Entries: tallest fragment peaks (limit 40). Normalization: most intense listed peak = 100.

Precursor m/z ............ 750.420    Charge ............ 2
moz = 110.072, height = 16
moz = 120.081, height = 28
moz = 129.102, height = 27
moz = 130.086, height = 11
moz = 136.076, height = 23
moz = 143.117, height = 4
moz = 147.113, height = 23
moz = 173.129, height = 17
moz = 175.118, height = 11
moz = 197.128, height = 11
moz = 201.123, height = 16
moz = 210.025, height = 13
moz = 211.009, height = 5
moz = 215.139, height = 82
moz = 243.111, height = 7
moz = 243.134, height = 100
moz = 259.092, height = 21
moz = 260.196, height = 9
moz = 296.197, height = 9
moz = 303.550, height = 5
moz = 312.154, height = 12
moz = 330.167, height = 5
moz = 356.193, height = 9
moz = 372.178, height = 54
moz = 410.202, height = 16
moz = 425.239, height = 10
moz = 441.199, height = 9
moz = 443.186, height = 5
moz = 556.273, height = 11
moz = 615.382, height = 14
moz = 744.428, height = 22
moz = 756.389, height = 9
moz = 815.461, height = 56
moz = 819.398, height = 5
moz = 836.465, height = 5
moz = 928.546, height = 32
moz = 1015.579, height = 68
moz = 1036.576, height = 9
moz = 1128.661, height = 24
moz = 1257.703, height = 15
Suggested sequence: LEELSLAENQLLK, 99%
Share of listed intensity explained: 76%
Backbone bonds with an ion: 9 of 12
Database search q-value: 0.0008
Protein match: Mimecan (OGN, P20774)
Position in protein: 169-181
Taxon: Homo sapiens
Specificity: one end was not made by the enzyme
Order taken from the database: L1-E2, N9-L11
Peak identities:
mz,ion
129.102,y1-H2O
130.086,y1-NH3
147.113,y1
173.129,int(LS-CO)
201.123,int(LS)
215.139,a2
243.111,int(NQ)
243.134,b2
259.092,int(EE)
260.196,y2
312.154,int(ELS-H2O)
330.167,int(ELS)
356.193,int(NQL)
372.178,b3
443.186,int(AENQ)
615.382,y5
744.428,y6
815.461,y7
928.546,y8
1015.579,y9
1128.661,y10
1257.703,y11

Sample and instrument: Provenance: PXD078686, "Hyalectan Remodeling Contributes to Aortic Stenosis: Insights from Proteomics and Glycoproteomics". Material from Homo sapiens was analysed. Experimental condition: material: aortic valve leaflet; extract: 4 M guanidine hydrochloride extract (core matrisome), deglycosylated. Proteins were digested with trypsin. Which instrument and fragmentation? Q Exactive HF and HCD.